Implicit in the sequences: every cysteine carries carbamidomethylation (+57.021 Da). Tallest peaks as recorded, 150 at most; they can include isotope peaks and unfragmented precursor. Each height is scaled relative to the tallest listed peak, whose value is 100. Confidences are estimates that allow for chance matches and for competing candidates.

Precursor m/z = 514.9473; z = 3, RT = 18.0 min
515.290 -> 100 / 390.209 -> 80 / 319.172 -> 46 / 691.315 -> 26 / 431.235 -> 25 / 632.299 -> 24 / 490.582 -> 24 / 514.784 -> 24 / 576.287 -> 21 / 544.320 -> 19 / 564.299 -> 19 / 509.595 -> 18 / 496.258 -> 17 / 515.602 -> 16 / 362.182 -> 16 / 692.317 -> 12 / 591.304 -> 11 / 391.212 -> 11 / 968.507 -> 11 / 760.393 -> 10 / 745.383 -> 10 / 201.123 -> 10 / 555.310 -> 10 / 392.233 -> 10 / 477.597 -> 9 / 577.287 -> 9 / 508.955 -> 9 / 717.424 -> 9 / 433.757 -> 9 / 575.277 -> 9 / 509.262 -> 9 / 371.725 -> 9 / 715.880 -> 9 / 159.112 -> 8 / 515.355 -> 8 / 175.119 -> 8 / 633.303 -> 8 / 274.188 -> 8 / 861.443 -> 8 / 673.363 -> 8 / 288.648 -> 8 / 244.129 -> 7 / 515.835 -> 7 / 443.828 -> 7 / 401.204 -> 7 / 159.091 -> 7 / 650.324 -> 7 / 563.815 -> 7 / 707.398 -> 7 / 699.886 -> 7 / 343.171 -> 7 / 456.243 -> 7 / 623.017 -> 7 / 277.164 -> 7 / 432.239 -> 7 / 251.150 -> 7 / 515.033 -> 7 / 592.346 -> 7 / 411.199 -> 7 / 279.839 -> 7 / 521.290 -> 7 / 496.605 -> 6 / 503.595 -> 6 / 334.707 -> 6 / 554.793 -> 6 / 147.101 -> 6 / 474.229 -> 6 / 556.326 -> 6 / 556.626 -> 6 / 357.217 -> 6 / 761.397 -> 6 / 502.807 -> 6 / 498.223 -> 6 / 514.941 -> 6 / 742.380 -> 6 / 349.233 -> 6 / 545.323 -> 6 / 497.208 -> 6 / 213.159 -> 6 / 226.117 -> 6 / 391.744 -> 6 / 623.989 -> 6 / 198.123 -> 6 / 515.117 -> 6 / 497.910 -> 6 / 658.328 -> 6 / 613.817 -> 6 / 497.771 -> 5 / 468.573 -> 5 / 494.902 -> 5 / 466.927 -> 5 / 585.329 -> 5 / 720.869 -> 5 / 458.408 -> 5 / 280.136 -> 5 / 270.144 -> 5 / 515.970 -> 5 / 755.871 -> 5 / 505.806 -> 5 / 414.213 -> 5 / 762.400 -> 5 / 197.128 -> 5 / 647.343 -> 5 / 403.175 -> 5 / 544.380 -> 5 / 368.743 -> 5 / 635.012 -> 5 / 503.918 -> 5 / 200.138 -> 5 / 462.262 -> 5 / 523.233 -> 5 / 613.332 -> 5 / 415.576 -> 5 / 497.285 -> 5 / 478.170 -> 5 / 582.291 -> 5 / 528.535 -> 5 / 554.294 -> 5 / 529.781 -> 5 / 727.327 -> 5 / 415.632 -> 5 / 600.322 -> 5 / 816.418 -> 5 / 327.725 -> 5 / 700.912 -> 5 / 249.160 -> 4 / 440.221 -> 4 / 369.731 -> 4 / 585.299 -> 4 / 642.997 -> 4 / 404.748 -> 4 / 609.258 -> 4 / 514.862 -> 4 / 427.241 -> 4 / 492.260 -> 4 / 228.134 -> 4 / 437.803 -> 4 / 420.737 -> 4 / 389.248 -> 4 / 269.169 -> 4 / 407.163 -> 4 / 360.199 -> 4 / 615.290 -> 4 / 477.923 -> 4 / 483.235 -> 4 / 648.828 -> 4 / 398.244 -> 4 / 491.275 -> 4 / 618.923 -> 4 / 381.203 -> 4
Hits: {"GSVIQK(gg)ALGGEDVR": 0.90}
Error: +2.5 ppm
Share of listed intensity explained: 9%
Bonds covered: 10 of 13
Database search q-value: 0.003
Source protein: Alpha-2-HS-glycoprotein (AHSG, P12763)
Residues: 232-245
Order taken from the database: G1-S2, G10-D12
What each peak is:
y1+: 175.119
y2+: 274.188
y5+: 575.277
y6+: 632.299
y7+: 745.383
y8+: 816.418
y9++: 529.781
y12++: 699.886
y12+++: 466.927
b3+: 244.129
b4+: 357.217
y10-NH3++: 585.299
b3-H2O+: 226.117
y6+ iso1: 633.303

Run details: Biological source: Homo sapiens. The protease used was trypsin. Recorded with HCD fragmentation (instrument: Orbitrap Fusion Lumos).